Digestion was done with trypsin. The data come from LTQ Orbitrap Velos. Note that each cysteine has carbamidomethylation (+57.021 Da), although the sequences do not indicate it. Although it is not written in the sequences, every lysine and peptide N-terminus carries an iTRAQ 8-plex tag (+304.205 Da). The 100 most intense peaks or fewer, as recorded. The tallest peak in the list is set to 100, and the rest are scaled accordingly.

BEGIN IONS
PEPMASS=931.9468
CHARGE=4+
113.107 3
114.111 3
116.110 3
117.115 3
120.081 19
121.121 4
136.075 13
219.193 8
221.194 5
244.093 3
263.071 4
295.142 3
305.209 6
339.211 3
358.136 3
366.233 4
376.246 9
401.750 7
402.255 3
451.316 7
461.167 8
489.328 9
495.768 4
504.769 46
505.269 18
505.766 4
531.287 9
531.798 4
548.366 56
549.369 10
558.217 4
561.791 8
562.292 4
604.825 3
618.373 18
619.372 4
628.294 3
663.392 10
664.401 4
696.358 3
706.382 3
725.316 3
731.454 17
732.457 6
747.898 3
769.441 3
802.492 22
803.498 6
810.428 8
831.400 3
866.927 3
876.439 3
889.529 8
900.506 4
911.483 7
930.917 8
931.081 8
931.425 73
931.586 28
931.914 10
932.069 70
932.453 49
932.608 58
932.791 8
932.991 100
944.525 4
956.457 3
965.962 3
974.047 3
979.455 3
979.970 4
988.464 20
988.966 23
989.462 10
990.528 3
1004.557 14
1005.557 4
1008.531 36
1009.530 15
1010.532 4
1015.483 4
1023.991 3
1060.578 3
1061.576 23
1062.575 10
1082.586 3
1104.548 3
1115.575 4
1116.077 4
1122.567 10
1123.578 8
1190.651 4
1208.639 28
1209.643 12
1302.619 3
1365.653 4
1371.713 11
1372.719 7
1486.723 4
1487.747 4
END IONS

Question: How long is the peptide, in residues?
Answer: Residue count: 28.

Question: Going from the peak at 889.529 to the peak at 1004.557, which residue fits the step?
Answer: Measured gap 115.028 versus residue mass 115.027: a match to aspartate (D).

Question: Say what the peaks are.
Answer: {"451.32": "y1", "548.37": "y2", "663.39": "y3", "810.43": "y4", "911.48": "y5", "1008.53": "y6", "504.77": "y6++", "1122.57": "y7", "561.79": "y7++", "1365.65": "y9", "376.25": "b1", "489.33": "b2", "618.37": "b3", "731.45": "b4", "802.49": "b5", "889.53": "b6", "1004.56": "b7", "1061.58": "b8", "1208.64": "b9", "1371.71": "b10", "1486.72": "b11", "944.53": "y6-CH4SO", "990.53": "y6-H2O", "495.77": "y6-H2O++", "1104.55": "y7-H2O", "831.40": "y12-NH3++", "866.93": "y13-NH3++", "979.97": "y15-H2O++", "1190.65": "b9-H2O", "244.09": "int(NE)", "358.14": "int(NEN)", "461.17": "int(PTM[Oxidation]D)", "558.22": "int(PTM[Oxidation]DP)", "136.08": "immonium Y", "305.21": "tag ion", "113.11": "reporter", "114.11": "reporter", "116.11": "reporter", "117.12": "reporter", "121.12": "reporter", "505.27": "y6++ 13C", "505.77": "y6++ 13C2", "549.37": "y2 13C", "562.29": "y7++ 13C", "619.37": "b3 13C", "664.40": "y3 13C", "732.46": "b4 13C", "803.50": "b5 13C", "1005.56": "b7 13C", "1009.53": "y6 13C", "1010.53": "y6 13C2", "1062.58": "b8 13C", "1123.58": "y7 13C", "1209.64": "b9 13C", "1372.72": "b10 13C"}

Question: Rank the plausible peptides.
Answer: AIEIASDGFYDM[Oxidation]DNIAIEANENPTM[Oxidation]DPK [confident]

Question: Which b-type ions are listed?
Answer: b1, b2, b3, b4, b5, b6, b7, b8, b9, b10 and b11.

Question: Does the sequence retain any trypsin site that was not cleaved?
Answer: It has none.